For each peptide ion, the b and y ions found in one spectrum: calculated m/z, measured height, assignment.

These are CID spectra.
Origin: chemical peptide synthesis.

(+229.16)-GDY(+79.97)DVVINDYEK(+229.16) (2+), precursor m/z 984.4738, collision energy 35
pico 376.2757 intens. 300 (y1+)
pico 402.2186 intens. 200 (b2+)
pico 505.3183 intens. 90 (y2+)
pico 505.7714 intens. 40 (y6++)
pico 645.2483 intens. 50 (b3+)
pico 662.3533 intens. 40 (y9++)
pico 668.3817 intens. 999 (y3+)
pico 760.2752 intens. 869 (b4+)
pico 783.4086 intens. 140 (y4+)
pico 841.3816 intens. 20 (y11++)
pico 859.3436 intens. 330 (b5+)
pico 897.4515 intens. 460 (y5+)
pico 958.4120 intens. 549 (b6+)
pico 1010.5356 intens. 410 (y6+)
pico 1071.4961 intens. 310 (b7+)
pico 1109.6040 intens. 270 (y7+)
pico 1185.5391 intens. 110 (b8+)
pico 1208.6724 intens. 440 (y8+)
pico 1300.5660 intens. 589 (b9+)
pico 1323.6993 intens. 40 (y9+)
pico 1463.6293 intens. 60 (b10+)
pico 1566.7290 intens. 100 (y10+)
pico 1592.6719 intens. 130 (b11+)
pico 1681.7560 intens. 20 (y11+)

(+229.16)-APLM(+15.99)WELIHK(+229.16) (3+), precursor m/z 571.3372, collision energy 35
pico 257.1710 intens. 323 (y2++)
pico 301.2073 intens. 59 (b1+)
pico 313.7130 intens. 118 (y3++)
pico 370.2550 intens. 88 (y4++)
pico 376.2757 intens. 500 (y1+)
pico 511.3441 intens. 294 (b3+)
pico 513.3347 intens. 999 (y2+)
pico 601.3337 intens. 29 (y7++)
pico 626.4187 intens. 294 (y3+)
pico 658.3796 intens. 382 (b4+)
pico 668.8679 intens. 118 (b9++)
pico 706.4021 intens. 88 (y9++)
pico 739.5027 intens. 147 (y4+)
pico 844.4589 intens. 59 (b5+)
pico 973.5015 intens. 147 (b6+)
pico 1086.5856 intens. 118 (b7+)
pico 1199.6696 intens. 88 (b8+)

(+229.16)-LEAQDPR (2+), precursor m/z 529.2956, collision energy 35
pico 175.1190 intens. 50 (y1+)
pico 272.1717 intens. 849 (y2+)
pico 472.2969 intens. 10 (b2+)
pico 786.4195 intens. 999 (b5+)

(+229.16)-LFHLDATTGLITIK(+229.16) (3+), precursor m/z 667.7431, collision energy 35
pico 376.2757 intens. 390 (y1+)
pico 428.2499 intens. 20 (b5++)
pico 463.7685 intens. 30 (b6++)
pico 489.3598 intens. 350 (y2+)
pico 490.3227 intens. 90 (b2+)
pico 514.2924 intens. 70 (b7++)
pico 564.8162 intens. 50 (b8++)
pico 590.4075 intens. 769 (y3+)
pico 593.3269 intens. 360 (b9++)
pico 627.3816 intens. 20 (b3+)
pico 649.8690 intens. 999 (b10++)
pico 703.4915 intens. 280 (y4+)
pico 706.4109 intens. 889 (b11++)
pico 740.4656 intens. 10 (b4+)
pico 756.9348 intens. 529 (b12++)
pico 813.4769 intens. 100 (b13++)
pico 816.5756 intens. 50 (y5+)
pico 855.4926 intens. 20 (b5+)
pico 873.5970 intens. 70 (y6+)
pico 926.5297 intens. 10 (b6+)
pico 974.6448 intens. 20 (y7+)
pico 1185.6465 intens. 10 (b9+)
pico 1298.7306 intens. 10 (b10+)